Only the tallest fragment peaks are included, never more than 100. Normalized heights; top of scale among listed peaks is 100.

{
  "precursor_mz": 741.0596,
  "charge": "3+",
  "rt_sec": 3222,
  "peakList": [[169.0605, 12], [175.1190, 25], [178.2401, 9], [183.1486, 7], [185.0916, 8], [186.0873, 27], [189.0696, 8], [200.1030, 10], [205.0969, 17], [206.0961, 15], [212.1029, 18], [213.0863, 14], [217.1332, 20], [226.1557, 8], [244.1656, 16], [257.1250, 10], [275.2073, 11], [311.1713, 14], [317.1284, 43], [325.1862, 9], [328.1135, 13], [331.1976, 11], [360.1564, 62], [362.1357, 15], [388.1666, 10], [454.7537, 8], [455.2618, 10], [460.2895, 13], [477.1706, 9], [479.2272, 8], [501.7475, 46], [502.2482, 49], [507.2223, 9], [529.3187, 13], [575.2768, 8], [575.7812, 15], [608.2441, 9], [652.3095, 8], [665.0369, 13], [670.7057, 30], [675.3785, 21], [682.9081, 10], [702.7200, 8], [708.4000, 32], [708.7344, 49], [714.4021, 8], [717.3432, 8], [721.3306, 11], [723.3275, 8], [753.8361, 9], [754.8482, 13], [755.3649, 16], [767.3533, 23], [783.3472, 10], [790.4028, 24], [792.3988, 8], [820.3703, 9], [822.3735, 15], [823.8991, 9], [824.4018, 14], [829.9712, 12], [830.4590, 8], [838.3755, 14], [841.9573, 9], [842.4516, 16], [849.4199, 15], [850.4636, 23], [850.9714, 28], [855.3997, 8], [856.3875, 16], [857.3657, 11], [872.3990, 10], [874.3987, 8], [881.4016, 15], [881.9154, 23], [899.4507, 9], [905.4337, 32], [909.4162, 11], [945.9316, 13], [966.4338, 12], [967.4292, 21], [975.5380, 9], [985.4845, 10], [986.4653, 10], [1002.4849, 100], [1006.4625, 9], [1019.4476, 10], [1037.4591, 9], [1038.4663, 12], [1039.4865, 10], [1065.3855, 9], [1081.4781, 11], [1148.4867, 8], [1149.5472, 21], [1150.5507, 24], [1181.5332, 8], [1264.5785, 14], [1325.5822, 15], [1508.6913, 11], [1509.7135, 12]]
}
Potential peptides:
1. LPNVPLQRS(ph)LDEIHPTRR, probability 0.90
PTMs: phosphorylation on S9; Molecular formula: C93H158N31O30P; Calculated monoisotopic mass: 2220.1528 Da; Error: +1.9 ppm; Matched intensity: 13%; Bond coverage: 6 of 17; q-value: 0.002; Protein: Regulating synaptic membrane exocytosis protein 1 (Rims1, Q99NE5); Residues: 804-821; Species: Mus musculus; Precursor neutral mass: 2220.157 Da
Interpreted peaks: 175.1190 = y1 | 529.3187 = y4 | 454.7537 = y7++ | 652.3095 = y10++ | 899.4507 = y14++ | 325.1862 = b3 | 850.4636 = y14-H3PO4++ | 183.1486 = a2 | 708.4000 = precursor-H3PO4+++ | 708.7344 = precursor-H3PO4+++ M+1 | 850.9714 = y14-H3PO4++ M+1

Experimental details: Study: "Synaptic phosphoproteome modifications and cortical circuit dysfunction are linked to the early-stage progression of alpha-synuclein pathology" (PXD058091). Species of origin: Mus musculus. Proteolytic enzyme: trypsin. Which instrument and fragmentation? Orbitrap Fusion Lumos and HCD.